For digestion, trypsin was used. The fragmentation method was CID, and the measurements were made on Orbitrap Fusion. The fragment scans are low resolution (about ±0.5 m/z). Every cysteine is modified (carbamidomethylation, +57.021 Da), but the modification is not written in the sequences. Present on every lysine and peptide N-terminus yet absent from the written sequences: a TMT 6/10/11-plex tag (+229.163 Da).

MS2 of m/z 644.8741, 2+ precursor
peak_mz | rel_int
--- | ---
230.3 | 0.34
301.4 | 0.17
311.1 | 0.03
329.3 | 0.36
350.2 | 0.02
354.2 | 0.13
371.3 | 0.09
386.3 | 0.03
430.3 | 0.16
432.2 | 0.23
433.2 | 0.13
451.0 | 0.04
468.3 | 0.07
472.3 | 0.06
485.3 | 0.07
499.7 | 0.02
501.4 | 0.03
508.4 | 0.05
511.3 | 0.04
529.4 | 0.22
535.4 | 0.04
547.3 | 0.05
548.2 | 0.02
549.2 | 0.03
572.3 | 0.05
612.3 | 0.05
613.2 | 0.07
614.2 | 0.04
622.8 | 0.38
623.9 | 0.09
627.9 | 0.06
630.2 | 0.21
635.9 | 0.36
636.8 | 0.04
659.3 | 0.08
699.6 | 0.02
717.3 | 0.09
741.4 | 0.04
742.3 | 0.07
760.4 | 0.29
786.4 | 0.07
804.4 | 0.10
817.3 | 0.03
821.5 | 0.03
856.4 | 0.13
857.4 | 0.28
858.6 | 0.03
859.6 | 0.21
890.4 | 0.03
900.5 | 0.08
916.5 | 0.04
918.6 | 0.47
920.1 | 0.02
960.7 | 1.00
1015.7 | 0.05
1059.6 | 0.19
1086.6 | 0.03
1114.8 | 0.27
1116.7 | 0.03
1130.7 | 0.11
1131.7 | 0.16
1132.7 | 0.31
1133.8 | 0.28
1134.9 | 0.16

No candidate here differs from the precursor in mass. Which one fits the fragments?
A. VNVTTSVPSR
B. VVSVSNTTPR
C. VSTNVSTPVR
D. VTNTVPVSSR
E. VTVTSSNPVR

E: VTVTSSNPVR. Matched b and y ions: 3 for A, 5 for B, 9 for C, 5 for D and 16 for E.

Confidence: confident, 99%
Annotated peaks:
| m/z | ion |
|---|---|
| 960.7 | y9 |
| 918.6 | b7 |
| 635.9 | prec-H2O^2+ |
| 329.3 | b1 |
| 760.4 | y7 |
| 1114.8 | b9 |
| 529.4 | b3 |
| 630.2 | b4 |
| 859.6 | y8 |
| 301.4 | a1 |
| 430.3 | b2 |
| 354.2 | y3-NH3 |
| 804.4 | b6 |
| 371.3 | y3 |
| 717.3 | b5 |
| 900.5 | b7-H2O |
| 659.3 | y6 |
| 485.3 | y4 |
| 468.3 | y4-NH3 |
| 786.4 | b6-H2O |
| 742.3 | y7-H2O |
| 572.3 | y5 |
| 1015.7 | b8 |
| 612.3 | b4-H2O |
| 511.3 | b3-H2O |
| 501.4 | a3 |
| 699.6 | b5-H2O |